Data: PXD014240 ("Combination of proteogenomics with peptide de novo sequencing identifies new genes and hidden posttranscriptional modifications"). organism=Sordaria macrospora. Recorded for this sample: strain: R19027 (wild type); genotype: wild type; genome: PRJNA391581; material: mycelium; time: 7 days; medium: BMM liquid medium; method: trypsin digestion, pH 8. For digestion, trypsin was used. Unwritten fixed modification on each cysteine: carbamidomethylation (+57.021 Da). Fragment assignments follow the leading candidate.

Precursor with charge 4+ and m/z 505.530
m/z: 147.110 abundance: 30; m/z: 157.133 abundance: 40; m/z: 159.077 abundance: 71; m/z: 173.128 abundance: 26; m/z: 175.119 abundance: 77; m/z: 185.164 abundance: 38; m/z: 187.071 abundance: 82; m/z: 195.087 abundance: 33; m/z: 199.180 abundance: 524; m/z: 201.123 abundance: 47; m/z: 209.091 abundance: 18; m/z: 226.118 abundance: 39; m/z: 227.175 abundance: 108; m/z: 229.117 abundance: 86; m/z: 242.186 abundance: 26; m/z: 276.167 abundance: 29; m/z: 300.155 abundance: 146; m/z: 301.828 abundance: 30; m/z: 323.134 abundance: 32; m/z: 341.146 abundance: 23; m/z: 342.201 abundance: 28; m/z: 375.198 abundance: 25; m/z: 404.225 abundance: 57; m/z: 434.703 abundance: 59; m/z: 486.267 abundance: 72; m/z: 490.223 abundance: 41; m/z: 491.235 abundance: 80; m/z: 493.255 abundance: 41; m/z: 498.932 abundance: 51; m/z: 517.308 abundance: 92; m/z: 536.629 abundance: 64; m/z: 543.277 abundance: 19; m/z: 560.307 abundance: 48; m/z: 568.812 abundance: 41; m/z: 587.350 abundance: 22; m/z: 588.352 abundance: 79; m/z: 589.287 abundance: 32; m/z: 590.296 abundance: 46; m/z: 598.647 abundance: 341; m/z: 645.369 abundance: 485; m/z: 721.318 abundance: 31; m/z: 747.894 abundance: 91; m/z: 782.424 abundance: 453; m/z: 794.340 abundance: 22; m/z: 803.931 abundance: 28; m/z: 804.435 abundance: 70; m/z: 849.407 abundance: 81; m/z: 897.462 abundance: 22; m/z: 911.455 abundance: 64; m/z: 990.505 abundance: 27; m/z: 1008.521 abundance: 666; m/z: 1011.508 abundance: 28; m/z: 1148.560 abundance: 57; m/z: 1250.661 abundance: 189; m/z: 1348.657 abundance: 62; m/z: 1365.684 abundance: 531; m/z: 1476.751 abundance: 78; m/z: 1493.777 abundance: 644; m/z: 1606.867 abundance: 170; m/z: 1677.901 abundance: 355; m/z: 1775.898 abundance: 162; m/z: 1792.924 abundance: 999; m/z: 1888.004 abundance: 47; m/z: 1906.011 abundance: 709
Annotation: int(DA-CO) at 159.077, y1 at 175.119, int(DA) at 187.071, int(HG) at 195.087, a2 at 199.180, int(LD-CO) at 201.123, b2 at 227.175, int(LD) at 229.117, int(LK) at 242.186, y2 at 276.167, int(LDA) at 300.155, b3 at 342.201, y3 at 404.225, int(KDNK) at 486.267, y4 at 517.308, y10^2 at 568.812, y5 at 588.352, y6 at 645.369, y7 at 782.424, y14^2 at 803.931, y9-H2O at 990.505, y9 at 1008.521, y11 at 1250.661, y12-NH3 at 1348.657, y12 at 1365.684, y13-NH3 at 1476.751, y13 at 1493.777, y14 at 1606.867, y15 at 1677.901, y16-NH3 at 1775.898, y16 at 1792.924, y17-H2O at 1888.004, y17 at 1906.011
Match: LLDALKDNKPEHGALQTR
Confidence: 0.99
PTMs: none; Theoretical neutral mass: 2018.0909 Da; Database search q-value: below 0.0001; Observed mass: 2018.091 Da